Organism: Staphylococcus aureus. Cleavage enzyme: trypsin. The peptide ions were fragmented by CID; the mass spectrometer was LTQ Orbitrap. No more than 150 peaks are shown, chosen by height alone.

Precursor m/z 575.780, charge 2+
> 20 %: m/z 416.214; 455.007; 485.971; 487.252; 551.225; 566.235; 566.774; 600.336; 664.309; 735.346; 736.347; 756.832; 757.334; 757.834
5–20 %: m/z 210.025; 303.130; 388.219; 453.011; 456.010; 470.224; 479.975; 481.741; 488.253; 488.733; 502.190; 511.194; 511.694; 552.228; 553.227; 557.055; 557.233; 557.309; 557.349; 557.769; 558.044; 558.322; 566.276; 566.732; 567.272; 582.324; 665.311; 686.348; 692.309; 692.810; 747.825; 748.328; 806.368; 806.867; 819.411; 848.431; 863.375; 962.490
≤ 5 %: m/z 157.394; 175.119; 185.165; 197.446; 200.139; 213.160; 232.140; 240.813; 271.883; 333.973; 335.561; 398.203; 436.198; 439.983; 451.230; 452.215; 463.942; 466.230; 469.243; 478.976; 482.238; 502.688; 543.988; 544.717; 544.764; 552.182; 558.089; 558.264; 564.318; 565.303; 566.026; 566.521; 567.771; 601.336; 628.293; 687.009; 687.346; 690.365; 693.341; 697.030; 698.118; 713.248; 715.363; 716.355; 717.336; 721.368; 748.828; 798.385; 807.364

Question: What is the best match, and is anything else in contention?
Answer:
  STNIAIN(deam)GM(ox)GR: 0.99

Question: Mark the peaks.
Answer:
m/z 735.35: y7
m/z 551.23: y5
m/z 664.31: y6
m/z 416.21: b4
m/z 600.34: b6
m/z 566.77: prec-H2O²⁺
m/z 487.25: b5
m/z 736.35: y7 isotope
m/z 567.27: prec-H2O²⁺ isotope
m/z 665.31: y6 isotope
m/z 388.22: a4
m/z 552.23: y5 isotope
m/z 481.74: y9²⁺
m/z 303.13: b3
m/z 582.32: b6-H2O
m/z 470.22: b5-NH3
m/z 488.25: b5 isotope
m/z 553.23: y5 2nd isotope
m/z 848.43: y8
m/z 469.24: b5-H2O
m/z 715.36: b7
m/z 436.20: y4
m/z 232.14: y2
m/z 567.77: prec-H2O²⁺ 2nd isotope
m/z 601.34: b6 isotope
m/z 398.20: b4-H2O
m/z 175.12: y1

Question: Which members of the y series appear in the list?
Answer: y1, y2, y4, y5, y6, y7, y8 and y9.

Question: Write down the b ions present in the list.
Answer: b3, b4, b5, b6 and b7.

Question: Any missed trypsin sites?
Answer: Missed sites: 0.

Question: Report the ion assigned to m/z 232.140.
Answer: m/z: 232.140 | Ion: y2 | Description: the last 2 residues (GR), charge 1+